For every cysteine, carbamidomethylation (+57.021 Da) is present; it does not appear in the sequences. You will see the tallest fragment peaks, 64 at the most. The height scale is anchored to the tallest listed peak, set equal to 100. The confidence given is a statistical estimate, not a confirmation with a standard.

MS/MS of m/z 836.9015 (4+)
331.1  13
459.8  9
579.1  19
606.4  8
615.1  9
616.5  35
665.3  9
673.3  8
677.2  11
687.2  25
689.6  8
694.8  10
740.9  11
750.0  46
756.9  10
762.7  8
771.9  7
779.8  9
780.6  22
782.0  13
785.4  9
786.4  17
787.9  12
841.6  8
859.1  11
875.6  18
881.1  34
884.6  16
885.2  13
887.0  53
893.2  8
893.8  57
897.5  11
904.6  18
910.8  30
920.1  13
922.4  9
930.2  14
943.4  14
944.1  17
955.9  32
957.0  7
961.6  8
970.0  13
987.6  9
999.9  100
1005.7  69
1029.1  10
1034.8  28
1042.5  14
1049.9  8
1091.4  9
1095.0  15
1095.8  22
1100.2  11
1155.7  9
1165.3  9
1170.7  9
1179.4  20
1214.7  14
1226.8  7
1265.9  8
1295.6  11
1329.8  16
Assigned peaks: 616.5 y6; 687.2 y7; 893.8 y18(2+); 1029.1 y21(2+); 1005.7 y31(3+); 331.1 b4; 780.6 b17(2+); 1095.0 b23(2+); 762.7 b24(3+); 1179.4 b25(2+); 1214.7 b26(2+); 1329.8 b28(2+); 887.0 b28(3+); 673.3 a8; 1042.5 y11-NH3 or y33-H2O(3+)
Interpretation: SDGAPASDSKPSSTEAAPSSKETPAATEAPSSTPK
Chance of being right: 90%
Monoisotopic mass: 3343.5539 Da | Share of listed intensity explained: 34% | Bond coverage: 9 of 34 | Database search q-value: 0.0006

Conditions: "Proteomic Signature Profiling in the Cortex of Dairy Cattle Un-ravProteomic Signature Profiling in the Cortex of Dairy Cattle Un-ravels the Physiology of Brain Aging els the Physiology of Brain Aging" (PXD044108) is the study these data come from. Source species: Bos taurus. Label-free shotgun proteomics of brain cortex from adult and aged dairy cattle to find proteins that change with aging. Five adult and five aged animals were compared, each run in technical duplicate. Sample details: material: brain cortex; health: healthy; treatment: adult (7-12 years). Proteins were subjected to digestion with trypsin. Peptides were fragmented with CID and the spectra were recorded on LTQ Orbitrap. The fragment scans are low resolution (about ±0.5 m/z).